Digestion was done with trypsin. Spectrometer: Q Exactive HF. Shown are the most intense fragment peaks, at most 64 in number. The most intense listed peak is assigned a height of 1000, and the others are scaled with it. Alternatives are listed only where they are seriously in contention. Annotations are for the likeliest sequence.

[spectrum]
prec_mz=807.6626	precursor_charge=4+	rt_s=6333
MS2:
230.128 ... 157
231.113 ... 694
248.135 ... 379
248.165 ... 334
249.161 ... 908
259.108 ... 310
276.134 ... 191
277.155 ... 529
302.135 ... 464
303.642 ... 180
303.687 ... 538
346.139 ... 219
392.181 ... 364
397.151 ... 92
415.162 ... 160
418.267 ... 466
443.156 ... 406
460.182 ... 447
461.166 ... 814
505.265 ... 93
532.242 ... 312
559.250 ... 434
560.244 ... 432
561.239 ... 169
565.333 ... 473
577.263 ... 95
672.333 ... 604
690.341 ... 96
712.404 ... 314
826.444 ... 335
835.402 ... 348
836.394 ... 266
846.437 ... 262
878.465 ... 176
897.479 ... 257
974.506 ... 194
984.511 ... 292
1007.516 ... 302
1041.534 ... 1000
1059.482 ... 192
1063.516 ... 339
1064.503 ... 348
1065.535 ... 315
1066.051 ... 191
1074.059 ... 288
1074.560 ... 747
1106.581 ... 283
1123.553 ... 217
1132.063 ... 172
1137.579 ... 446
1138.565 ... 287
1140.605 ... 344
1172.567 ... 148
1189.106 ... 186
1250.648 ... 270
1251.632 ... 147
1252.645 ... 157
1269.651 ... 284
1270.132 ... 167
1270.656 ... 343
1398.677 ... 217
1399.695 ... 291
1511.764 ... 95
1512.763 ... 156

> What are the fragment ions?
248.135  a2
248.165  y2
249.161  internal-IY-CO
259.108  b2-NH3
276.134  b2
277.155  internal-IY
302.135  internal-SDV
346.139  b3-NH3
392.181  internal-YLD
418.267  y4
460.182  b4-H2O
461.166  b4-NH3
505.265  internal-IYLD
559.250  b5-H2O
560.244  b5-NH3
565.333  y5
577.263  b5
672.333  b6-H2O
690.341  b6
712.404  y6
826.444  y7
835.402  b7-H2O
836.394  b7-NH3
897.479  y8
984.511  y9
1041.534  y10
1063.516  b9-H2O
1064.503  b9-NH3
1065.535  y20-NH3^2+
1074.059  y20^2+
1140.605  y11
1251.632  y12-H2O
1252.645  y12-H2O isotope
1269.651  y12
1270.656  y12 isotope
1398.677  y13
1511.764  y14
1512.763  y14 isotope

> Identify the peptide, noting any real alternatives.
  QFSDVIYLDPATHTKIEEVGSANFFGITK: 99%

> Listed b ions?
b2, b5 and b6.

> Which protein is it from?
Branched-chain-amino-acid aminotransferase (IGS65_002285, A0AAX1K3V3), residues 203 to 231.